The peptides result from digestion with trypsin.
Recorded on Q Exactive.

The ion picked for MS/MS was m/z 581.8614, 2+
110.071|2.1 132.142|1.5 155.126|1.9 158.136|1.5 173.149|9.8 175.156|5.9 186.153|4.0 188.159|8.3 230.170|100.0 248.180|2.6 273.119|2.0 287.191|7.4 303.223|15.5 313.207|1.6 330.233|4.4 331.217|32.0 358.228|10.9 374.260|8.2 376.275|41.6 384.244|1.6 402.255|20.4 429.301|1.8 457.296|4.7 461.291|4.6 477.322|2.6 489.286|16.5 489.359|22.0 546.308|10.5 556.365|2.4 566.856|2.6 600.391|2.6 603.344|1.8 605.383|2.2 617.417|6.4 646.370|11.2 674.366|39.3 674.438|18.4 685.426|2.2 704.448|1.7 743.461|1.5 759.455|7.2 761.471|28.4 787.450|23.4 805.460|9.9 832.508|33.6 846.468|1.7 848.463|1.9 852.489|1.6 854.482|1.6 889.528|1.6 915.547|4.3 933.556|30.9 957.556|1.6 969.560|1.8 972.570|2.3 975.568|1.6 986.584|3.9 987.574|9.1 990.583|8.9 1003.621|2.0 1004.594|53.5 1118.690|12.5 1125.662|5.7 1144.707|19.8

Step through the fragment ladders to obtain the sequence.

A precursor at m/z 581.8614 with charge 2+ means a neutral mass of 1161.708 Da.

With water plus a proton (19.018) as the starting point, the y ladder from the C-terminus reads:
y1 376.275: +357.257 = K(+229.16)
y2 489.359: +113.084 = L/I
y3 617.417: +128.058 = Q
y4 674.438: +57.021 = G
y5 761.471: +87.033 = S
y6 832.508: +71.037 = A
How far from the last y ion to MH+? 330.21 = T with the terminal +229.16

b series | from N-terminus | start H+ (1.007):
b1 331.217: +330.210 = T with the terminal +229.16
b2 402.255: +71.038 = A
b3 489.286: +87.031 = S
b4 546.308: +57.022 = G
b5 674.366: +128.058 = Q
b6 787.450: +113.084 = L/I
Step from the final b ion to the whole peptide (MH+ - H2O): 357.25 = K(+229.16)

(tmt)-TASGQLK(tmt) is the matched peptide, and its calculated mass is 1161.712 Da. Caveat: nothing in these steps tells L from I.

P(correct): 0.99
Annotated peaks:
* 376.275 = y1+
* 489.359 = y2+
* 617.417 = y3+
* 674.438 = y4+
* 761.471 = y5+
* 832.508 = y6+
* 331.217 = b1+
* 402.255 = b2+
* 489.286 = b3+
* 546.308 = b4+
* 674.366 = b5+
* 787.450 = b6+
* 600.391 = y3-NH3+
* 743.461 = y5-H2O+
* 384.244 = b2-H2O+
* 303.223 = a1+
* 374.260 = a2+
* 461.291 = a3+
* 646.370 = a5+
* 759.455 = a6+
* 273.119 = int. SGQ
* 230.170 = whole tag